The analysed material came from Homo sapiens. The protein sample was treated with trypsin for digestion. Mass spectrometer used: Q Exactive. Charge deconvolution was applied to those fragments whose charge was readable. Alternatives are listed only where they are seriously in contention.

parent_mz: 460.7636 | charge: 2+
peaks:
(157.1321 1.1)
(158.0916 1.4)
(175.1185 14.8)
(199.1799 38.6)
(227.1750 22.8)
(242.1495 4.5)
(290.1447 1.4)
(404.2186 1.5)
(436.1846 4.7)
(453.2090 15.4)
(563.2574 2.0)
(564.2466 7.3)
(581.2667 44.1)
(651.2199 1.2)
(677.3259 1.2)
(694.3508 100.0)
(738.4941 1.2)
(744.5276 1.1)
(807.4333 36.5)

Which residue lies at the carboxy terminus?
The residue is arginine (R).

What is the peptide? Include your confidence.
ILIQYDR, probability 0.99

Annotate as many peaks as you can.
694.3508 -> y(5), 581.2667 -> y(4), 199.1799 -> a(2), 807.4333 -> y(6), 227.1750 -> b(2), 453.2090 -> y(3), 175.1185 -> y(1), 436.1846 -> y(3)-NH3, 242.1495 -> int IQ, 563.2574 -> y(4)-H2O, 404.2186 -> y(6)²⁺, 290.1447 -> y(2), 158.0916 -> y(1)-NH3, 677.3259 -> y(5)-NH3